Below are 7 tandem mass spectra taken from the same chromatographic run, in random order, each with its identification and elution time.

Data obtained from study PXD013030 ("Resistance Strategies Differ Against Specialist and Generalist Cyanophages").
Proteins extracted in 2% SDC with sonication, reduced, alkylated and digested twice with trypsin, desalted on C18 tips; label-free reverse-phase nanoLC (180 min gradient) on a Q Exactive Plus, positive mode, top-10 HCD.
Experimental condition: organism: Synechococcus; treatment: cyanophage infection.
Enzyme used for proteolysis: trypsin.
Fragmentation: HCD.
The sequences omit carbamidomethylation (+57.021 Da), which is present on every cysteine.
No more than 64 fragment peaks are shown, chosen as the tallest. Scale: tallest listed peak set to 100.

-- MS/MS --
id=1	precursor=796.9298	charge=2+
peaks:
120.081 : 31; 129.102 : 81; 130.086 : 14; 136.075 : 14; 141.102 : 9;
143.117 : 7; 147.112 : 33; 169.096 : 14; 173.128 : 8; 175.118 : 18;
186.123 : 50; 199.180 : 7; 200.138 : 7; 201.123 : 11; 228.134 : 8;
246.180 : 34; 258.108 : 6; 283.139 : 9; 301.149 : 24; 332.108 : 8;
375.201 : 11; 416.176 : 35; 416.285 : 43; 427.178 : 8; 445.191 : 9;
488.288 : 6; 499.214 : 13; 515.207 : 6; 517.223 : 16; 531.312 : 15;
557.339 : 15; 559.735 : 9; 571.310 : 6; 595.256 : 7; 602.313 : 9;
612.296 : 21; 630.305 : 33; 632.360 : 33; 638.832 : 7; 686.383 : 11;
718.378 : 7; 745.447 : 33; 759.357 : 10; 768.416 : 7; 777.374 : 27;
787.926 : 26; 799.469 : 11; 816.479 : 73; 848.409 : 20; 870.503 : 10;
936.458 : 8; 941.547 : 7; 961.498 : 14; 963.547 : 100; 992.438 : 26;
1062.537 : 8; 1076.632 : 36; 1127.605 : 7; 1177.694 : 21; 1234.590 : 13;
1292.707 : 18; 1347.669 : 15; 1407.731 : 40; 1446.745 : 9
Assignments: 963.55 [y9]; 129.10 [y1-H2O]; 816.48 [y8]; 186.12 [b2]; 416.29 [y4]; 1407.73 [y13]; 1076.63 [y10]; 416.18 [b4]; 246.18 [y2]; 147.11 [y1]; 745.45 [y7]; 630.31 [b6]; 632.36 [y6]; 120.08 [imm(F)]; 777.37 [b7]; 787.93 [prec-H2O 2+]; 301.15 [b3]; 612.30 [b6-H2O]; 848.41 [b8]; 1292.71 [y12]; 517.22 [b5]; 531.31 [y5]; 1347.67 [b13]; 961.50 [b9]; 130.09 [y1-NH3]; 169.10 [b2-NH3]; 499.21 [b5-H2O]; 1234.59 [b12]; 283.14 [b3-H2O]; 1446.75 [b14]; 445.19 [int(DDTL)]; 602.31 [a6]; 332.11 [int(DDT)]; 1062.54 [b10]; 768.42 [y14 2+]
Proposed sequence: GKDDTLFALTDGIVK, probability 0.99
tR = 199.6 min

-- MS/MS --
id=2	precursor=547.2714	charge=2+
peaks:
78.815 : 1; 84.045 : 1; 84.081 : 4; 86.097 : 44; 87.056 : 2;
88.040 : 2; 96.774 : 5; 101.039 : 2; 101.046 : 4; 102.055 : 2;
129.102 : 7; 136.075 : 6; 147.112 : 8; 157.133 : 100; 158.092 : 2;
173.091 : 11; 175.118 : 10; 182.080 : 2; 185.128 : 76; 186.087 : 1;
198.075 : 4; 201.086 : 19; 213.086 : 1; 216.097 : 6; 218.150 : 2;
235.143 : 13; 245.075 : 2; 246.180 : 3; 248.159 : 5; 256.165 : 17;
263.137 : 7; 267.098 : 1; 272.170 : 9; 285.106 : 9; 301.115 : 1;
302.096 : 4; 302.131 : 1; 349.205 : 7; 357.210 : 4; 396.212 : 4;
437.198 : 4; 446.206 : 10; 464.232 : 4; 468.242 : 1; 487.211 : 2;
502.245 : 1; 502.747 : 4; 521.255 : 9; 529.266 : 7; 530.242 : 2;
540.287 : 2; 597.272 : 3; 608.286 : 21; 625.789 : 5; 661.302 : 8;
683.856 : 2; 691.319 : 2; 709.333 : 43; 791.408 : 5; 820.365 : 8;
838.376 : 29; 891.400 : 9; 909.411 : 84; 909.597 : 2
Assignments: 157.13 [a2]; 909.41 [y9]; 185.13 [b2]; 86.10 [imm(L/I)]; 709.33 [y7]; 838.38 [y8]; 608.29 [y6]; 201.09 [int(AE)]; 256.17 [b3]; 173.09 [int(AE-CO)]; 446.21 [y9-H2O 2+]; 521.26 [y5]; 891.40 [y9-H2O]; 147.11 [y1]; 820.37 [y8-H2O]; 129.10 [y1-H2O]; 349.21 [y3]; 248.16 [y2]; 84.08 [imm(K-NH3)]; 502.75 [y10-H2O 2+]; 464.23 [y4]; 102.06 [imm(E)]; 691.32 [y7-H2O]; 88.04 [imm(D)]; 302.13 [int(AET)]; 468.24 [b5-H2O]; 84.05 [imm(E-H2O)]
Proposed sequence: ALAETSGDTTK, probability 0.99
tR = 53.2 min

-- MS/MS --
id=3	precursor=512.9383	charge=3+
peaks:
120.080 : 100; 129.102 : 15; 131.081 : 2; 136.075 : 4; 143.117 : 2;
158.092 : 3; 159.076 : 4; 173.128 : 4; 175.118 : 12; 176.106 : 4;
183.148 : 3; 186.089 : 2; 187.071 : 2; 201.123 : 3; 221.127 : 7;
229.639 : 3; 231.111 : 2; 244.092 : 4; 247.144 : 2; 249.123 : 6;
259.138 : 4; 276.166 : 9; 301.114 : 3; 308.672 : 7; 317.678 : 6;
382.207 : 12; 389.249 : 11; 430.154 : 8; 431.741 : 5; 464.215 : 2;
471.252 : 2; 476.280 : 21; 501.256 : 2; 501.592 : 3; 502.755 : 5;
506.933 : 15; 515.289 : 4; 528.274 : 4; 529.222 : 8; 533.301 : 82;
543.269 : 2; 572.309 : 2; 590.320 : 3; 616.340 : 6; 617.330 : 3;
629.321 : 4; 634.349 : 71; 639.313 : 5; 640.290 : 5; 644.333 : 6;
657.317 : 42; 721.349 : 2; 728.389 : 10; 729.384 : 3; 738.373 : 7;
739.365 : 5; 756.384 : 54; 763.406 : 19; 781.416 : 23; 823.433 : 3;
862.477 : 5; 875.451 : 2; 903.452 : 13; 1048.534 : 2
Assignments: 120.08 [imm(F)]; 533.30 [y5]; 634.35 [y6]; 756.38 [b7]; 657.32 [b6]; 781.42 [y7]; 476.28 [y4]; 763.41 [y7-H2O]; 506.93 [prec-H2O 3+]; 903.45 [b8]; 382.21 [y7-H2O 2+]; 175.12 [y1]; 389.25 [y3]; 728.39 [a7]; 276.17 [y2]; 430.15 [int(NEGE)]; 308.67 [y6-H2O 2+]; 738.37 [b7-H2O]; 221.13 [int(FT-CO)]; 317.68 [y6 2+]; 616.34 [y6-H2O]; 249.12 [int(FT)]; 739.37 [b7-NH3]; 640.29 [b6-NH3]; 639.31 [b6-H2O]; 431.74 [y8-H2O 2+]; 862.48 [y8-H2O]; 502.76 [b9 2+]; 244.09 [int(NE)]; 173.13 [int(SI-CO)]; 259.14 [y2-NH3]; 515.29 [y5-H2O]; 159.08 [int(TG)]; 528.27 [b5]; 629.32 [a6]; 229.64 [y4-H2O 2+]; 201.12 [int(SI)]; 301.11 [int(NEG)]; 158.09 [y1-NH3]; 131.08 [int(TG-CO)]; 875.45 [a8]; 187.07 [int(EG)]; 247.14 [int(VF)]; 231.11 [int(FT-H2O)]; 471.25 [b4]; 1048.53 [y10-H2O]
Proposed sequence: KVNEGEVFTGSITR, probability 0.99
tR = 119.0 min

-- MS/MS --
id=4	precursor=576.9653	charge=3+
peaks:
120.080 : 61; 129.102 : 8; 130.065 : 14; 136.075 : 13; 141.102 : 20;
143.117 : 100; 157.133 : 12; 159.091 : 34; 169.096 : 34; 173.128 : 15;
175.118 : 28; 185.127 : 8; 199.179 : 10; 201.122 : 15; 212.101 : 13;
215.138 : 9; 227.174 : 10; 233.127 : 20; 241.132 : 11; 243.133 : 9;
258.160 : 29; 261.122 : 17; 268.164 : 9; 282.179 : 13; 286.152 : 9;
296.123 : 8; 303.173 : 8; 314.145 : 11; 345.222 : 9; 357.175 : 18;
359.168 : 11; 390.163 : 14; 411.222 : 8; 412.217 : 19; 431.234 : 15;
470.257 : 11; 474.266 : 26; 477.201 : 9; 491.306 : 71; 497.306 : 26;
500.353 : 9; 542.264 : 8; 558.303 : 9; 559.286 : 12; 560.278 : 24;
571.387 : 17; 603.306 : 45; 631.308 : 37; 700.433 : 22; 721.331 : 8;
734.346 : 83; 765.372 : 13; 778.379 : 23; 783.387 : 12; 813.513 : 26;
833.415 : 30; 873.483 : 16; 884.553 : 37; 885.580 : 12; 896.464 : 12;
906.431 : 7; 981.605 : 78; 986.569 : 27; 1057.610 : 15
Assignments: 734.35 [y6]; 603.31 [y5]; 833.42 [y7]; 175.12 [y1]; 474.27 [y4]; 357.18 [b3]; 765.37 [b7-H2O]; 896.46 [b8]; 783.39 [b7]; 470.26 [b4]; 243.13 [b2]; 215.14 [a2]; 345.22 [y3]
Proposed sequence: IENLPESLVMEEVAR, probability 0.99
tR = 207.0 min

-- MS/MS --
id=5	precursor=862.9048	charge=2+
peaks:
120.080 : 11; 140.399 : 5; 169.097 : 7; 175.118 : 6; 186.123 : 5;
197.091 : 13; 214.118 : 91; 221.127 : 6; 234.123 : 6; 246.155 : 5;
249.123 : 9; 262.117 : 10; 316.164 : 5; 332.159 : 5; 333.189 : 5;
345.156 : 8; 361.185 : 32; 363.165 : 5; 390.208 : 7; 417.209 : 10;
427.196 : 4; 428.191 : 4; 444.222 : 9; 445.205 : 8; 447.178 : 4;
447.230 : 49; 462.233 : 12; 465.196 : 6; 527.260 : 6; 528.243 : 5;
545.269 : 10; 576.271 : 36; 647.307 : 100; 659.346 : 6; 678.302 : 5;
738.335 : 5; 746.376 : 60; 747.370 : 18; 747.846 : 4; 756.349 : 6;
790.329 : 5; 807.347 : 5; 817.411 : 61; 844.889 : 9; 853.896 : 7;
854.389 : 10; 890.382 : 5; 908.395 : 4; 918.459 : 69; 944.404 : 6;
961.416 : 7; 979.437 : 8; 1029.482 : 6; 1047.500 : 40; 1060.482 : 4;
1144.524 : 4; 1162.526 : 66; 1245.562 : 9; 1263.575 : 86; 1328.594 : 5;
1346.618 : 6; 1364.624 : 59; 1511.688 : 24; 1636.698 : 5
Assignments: 647.31 [y7]; 214.12 [b2]; 1263.58 [y13]; 918.46 [y10]; 1162.53 [y12]; 817.41 [y9]; 746.38 [y8]; 1364.62 [y14]; 447.23 [y5]; 1047.50 [y11]; 576.27 [y6]; 361.19 [b3]; 1511.69 [y15]; 197.09 [b2-NH3]; 462.23 [b4]; 120.08 [imm(F)]; 262.12 [int(NF)]; 545.27 [b5-H2O]; 854.39 [prec-NH3 2+]; 1245.56 [y13-H2O]; 249.12 [int(FT)]; 444.22 [b4-H2O]; 445.21 [b4-NH3]; 979.44 [b9]; 345.16 [int(NFT-H2O)]; 390.21 [y4]; 853.90 [prec-H2O 2+]; 961.42 [b9-H2O]; 221.13 [int(FT-CO)]; 465.20 [int(FTTD)]; 234.12 [int(NF-CO)]; 756.35 [y15 2+]; 1029.48 [y11-H2O]; 175.12 [y1]; 1346.62 [y14-H2O]; 807.35 [b7]; 333.19 [y3]; 186.12 [a2]; 790.33 [b7-NH3]; 246.16 [y2]; 890.38 [b8-H2O]; 678.30 [b6]; 363.17 [int(NFT)]; 908.40 [b8]; 1060.48 [b10-H2O]; 1144.52 [y12-H2O]
Proposed sequence: VNFTTDETAVAEGGSAR, probability 0.99
tR = 129.3 min

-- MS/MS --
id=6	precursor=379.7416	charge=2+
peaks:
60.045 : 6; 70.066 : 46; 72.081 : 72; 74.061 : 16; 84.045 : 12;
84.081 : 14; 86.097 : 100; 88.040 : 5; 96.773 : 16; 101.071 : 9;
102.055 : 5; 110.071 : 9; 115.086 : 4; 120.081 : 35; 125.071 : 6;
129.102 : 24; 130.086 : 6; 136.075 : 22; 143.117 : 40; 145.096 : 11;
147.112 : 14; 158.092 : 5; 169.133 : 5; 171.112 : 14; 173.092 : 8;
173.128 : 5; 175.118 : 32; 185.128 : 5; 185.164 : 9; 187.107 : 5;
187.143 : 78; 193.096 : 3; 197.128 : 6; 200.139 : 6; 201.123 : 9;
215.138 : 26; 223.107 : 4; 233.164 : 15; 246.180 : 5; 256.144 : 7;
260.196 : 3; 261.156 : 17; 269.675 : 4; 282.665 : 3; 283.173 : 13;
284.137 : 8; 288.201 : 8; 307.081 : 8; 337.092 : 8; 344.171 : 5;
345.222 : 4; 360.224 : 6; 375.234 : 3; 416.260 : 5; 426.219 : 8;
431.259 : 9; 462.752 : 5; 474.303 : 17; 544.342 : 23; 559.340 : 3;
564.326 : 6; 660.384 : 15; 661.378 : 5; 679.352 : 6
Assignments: 86.10 [imm(L/I)]; 187.14 [a2]; 72.08 [imm(V)]; 143.12 [int(AV-CO)]; 215.14 [b2]; 129.10 [y1-H2O]; 544.34 [y5]; 261.16 [y2]; 74.06 [a1]; 147.11 [y1]; 84.08 [imm(K-NH3)]; 171.11 [int(AV)]; 431.26 [y4]; 130.09 [y1-NH3]; 197.13 [b2-H2O]; 360.22 [y3]; 185.13 [int(LA)]
Proposed sequence: TLLAVNK, probability 0.95
tR = 87.7 min

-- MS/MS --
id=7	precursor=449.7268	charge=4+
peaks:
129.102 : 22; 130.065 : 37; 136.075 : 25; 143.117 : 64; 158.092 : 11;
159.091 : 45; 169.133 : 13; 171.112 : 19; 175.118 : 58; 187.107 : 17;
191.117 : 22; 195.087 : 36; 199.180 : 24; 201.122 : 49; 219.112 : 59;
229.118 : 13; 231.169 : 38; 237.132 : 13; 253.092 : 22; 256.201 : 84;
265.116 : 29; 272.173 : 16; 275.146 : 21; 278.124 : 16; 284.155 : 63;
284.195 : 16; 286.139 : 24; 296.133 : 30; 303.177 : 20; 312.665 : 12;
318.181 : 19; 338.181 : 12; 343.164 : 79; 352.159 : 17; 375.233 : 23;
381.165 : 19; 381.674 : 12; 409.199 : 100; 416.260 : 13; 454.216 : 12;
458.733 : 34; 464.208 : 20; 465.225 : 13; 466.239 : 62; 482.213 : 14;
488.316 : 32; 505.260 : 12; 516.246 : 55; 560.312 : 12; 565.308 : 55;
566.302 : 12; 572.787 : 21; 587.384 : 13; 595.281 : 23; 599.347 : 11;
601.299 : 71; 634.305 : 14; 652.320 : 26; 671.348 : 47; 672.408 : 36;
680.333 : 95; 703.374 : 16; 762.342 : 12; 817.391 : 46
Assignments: 409.20 [y7 2+]; 680.33 [y6]; 601.30 [y11 2+]; 143.12 [int(LG-CO)]; 466.24 [y4]; 175.12 [y1]; 565.31 [y5]; 516.25 [y9 2+]; 201.12 [int(LD-CO)]; 817.39 [y7]; 159.09 [imm(W)]; 195.09 [int(GH)]; 458.73 [y8 2+]; 296.13 [b3]; 652.32 [b6]; 136.08 [imm(Y)]; 286.14 [int(GLD)]; 253.09 [int(HD)]; 572.79 [y10 2+]; 381.17 [int(GHW)]; 171.11 [int(LG)]; 352.16 [int(DVH)]; 278.12 [b3-H2O]; 284.20 [int(LGL)]; 482.21 [b4]; 634.31 [b6-H2O]; 237.13 [int(VH)]; 229.12 [int(LD)]; 338.18 [y2]; 454.22 [a4]; 158.09 [y1-NH3]
Proposed sequence: TGHWLGLDVHDVGAYR, probability 0.99
tR = 160.9 min